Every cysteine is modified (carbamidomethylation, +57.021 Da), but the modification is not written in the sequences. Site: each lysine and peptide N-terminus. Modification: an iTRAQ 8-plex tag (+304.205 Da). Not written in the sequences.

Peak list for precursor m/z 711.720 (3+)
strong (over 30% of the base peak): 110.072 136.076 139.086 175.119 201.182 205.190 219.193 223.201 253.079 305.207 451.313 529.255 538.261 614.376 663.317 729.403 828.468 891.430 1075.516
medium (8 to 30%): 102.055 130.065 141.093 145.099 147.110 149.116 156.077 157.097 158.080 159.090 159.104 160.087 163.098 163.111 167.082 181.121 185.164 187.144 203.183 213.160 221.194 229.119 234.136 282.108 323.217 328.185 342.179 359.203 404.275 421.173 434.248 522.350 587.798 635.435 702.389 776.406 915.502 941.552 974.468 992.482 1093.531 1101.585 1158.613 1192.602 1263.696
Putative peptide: EGGDLN[Deamidated]TTVLVDYK - 99%
Mods: deamidation on N6
Chemical formula: C80[13C]14H153N21[15N]2O32
Theoretical neutral mass: 2132.1462 Da
Explained intensity: 40%
Cleavages seen: 11 of 13
Protein's organism: Penaeus vannamei
Measured neutral mass: 2132.138 Da
Annotated peaks: 102.06: immonium E | 136.08: immonium Y | 305.21: cleaved tag | 328.19: int. LVD | 434.25: b1 | 451.31: y1 | 614.38: y2 | 663.32: b4 | 729.40: y3 | 776.41: b5 | 828.47: y4 | 891.43: b6 | 941.55: y5 | 974.47: b7-H2O | 992.48: b7 | 1075.52: b8-H2O | 1093.53: b8 | 1192.60: b9

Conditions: This one is from Penaeus vannamei. Experimental condition: material: hepatopancreas; treatment: white spot syndrome virus infection; time: 12 h post infection. Proteolytic enzyme: trypsin. Instrument used: Q Exactive HF.